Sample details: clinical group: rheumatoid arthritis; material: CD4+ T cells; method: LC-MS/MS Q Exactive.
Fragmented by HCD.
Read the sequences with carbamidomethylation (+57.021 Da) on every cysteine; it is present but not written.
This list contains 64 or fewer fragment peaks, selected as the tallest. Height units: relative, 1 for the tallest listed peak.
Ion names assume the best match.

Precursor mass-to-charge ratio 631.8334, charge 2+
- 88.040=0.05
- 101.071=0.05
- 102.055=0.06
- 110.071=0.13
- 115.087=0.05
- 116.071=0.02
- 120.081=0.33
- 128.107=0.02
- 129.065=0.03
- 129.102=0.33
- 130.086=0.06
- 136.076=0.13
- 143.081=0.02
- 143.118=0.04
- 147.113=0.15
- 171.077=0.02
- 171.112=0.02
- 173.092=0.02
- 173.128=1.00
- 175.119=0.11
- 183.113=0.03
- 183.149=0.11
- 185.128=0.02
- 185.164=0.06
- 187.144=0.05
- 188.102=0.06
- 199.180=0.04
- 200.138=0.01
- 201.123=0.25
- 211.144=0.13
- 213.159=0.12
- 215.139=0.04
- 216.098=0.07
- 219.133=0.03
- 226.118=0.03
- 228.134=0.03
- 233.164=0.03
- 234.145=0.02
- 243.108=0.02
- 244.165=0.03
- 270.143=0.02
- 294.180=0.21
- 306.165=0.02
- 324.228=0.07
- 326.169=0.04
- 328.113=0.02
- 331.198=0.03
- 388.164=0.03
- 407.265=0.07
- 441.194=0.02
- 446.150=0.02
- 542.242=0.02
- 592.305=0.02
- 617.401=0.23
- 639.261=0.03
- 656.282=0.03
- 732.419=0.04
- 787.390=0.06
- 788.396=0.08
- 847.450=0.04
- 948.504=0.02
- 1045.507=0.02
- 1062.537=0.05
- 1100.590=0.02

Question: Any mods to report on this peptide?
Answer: No, there is none to report.

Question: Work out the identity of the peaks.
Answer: 147.113 (y1), 294.180 (y2), 407.265 (y3), 617.401 (y5), 847.450 (y7), 948.504 (y8), 1062.537 (y9), 201.123 (b2), 129.102 (y1-18), 130.086 (y1-17), 183.113 (b2-18), 173.128 (a2), 183.149 (internal-PL-28), 188.102 (internal-NT-28), 200.138 (internal-LN-28), 211.144 (internal-PL), 216.098 (internal-NT), 228.134 (internal-LN), 324.228 (internal-PLI), 326.169 (internal-DPL), 328.113 (internal-DDP), 441.194 (internal-DDPL), 446.150 (internal-NTDD), 88.040 (immonium D), 120.081 (immonium F)

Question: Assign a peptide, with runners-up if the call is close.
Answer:
- SLNTDDPLIFK (confidence 99%)

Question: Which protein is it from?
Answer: Adenosine deaminase (ADA, P00813), residues 291 to 301.